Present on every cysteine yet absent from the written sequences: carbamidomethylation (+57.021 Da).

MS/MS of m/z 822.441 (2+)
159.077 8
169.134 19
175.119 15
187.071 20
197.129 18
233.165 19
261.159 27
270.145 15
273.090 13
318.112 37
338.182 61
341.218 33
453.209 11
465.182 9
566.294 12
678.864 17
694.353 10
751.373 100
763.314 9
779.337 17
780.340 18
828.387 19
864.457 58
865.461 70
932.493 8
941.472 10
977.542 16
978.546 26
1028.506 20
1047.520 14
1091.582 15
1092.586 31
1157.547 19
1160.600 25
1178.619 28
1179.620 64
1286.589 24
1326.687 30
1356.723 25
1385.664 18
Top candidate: TSVPVLDAELFMPPK (strong, 90%)
PTMs: none
Monoisotopic mass: 1642.8640 Da
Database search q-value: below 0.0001
Protein match: Elongator complex protein 1 (ELP1, A0A3Q1M6R3)
Position in protein: 1305-1319
Taxon: Bos taurus
Neutral mass: 1642.867 Da
Identified fragments: 341.218: y3 +PPK, 932.493: y8, 1047.520: y9 +D, 1160.600: y10 +L, 1356.723: y12 +PV, 678.864: y12²⁺, 270.145: b3-H2O
Probably mixed in: LFVEESIYDEFVR [z=2] - 175.119: y1, 261.159: b2, 828.387: y6, 941.472: y7, 1028.506: y8, 1157.547: y9, 1286.589: y10, 1385.664: y11

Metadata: The material is from Bos taurus. Experimental condition: material: testes parenchyma. Protease: trypsin. Mass spectrometer: Q Exactive. Fragmentation method: HCD.